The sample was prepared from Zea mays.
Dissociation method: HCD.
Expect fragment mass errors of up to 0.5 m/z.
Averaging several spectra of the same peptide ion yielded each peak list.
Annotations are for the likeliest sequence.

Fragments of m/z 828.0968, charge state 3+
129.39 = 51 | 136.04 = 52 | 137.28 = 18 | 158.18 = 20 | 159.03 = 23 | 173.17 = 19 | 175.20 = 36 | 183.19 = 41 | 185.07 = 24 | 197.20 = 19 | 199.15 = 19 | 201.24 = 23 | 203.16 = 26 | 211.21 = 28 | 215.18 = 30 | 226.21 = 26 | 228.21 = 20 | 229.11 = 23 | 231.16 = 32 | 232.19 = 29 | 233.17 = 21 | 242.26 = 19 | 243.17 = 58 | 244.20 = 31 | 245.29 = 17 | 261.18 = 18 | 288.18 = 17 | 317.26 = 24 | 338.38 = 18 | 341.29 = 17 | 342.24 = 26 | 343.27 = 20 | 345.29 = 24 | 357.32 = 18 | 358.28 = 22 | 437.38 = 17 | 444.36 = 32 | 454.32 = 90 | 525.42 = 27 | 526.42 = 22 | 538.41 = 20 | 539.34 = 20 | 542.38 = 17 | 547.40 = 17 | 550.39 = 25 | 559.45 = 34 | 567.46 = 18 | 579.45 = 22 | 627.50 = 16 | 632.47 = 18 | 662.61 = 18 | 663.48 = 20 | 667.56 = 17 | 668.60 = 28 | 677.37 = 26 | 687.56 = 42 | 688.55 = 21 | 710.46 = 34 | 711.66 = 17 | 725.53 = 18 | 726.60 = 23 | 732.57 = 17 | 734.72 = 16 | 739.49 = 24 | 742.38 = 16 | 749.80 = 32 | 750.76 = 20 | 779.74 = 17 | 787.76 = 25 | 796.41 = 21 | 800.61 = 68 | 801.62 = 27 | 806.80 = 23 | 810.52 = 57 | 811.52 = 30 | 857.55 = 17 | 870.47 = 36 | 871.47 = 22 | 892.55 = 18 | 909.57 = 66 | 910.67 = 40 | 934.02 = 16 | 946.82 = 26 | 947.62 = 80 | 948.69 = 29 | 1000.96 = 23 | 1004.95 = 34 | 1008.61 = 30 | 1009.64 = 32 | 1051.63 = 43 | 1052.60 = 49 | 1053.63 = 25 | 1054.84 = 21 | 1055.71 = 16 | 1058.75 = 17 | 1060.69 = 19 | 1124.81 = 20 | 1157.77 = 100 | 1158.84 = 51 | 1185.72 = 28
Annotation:
175.20,y1 +R
345.29,y3 +LG
444.36,y4 +V
559.45,y5 +D
687.56,y6 +Q
800.61,y7 +L
947.62,y8 +F
1060.69,y9 +L
1157.77,y10 +P
579.45,y10^2+
787.76,y14^2+
317.26,b3 +MNA
454.32,b4 +H
567.46,b5 +L
739.49,b7 +TA
810.52,b8 +A
909.57,b9 +V
1008.61,b10 +V
663.48,b13^2+ +SN(deam)D
158.18,y1-NH3
215.18,y2-NH3
542.38,y5-NH3
550.39,b5-NH3
892.55,b9-NH3
688.55,y6 isotope
801.62,y7 isotope
811.52,b8 isotope
910.67,b9 isotope
948.69,y8 isotope
1158.84,y10 isotope
Best match: MNAHLTAAVVSN(deam)DPLFLQDVLGR (99%)
Formula: C109H176N30O34S | Calculated monoisotopic mass: 2481.2686 Da | Share of listed intensity explained: 40% | Backbone bonds with an ion: 16 of 22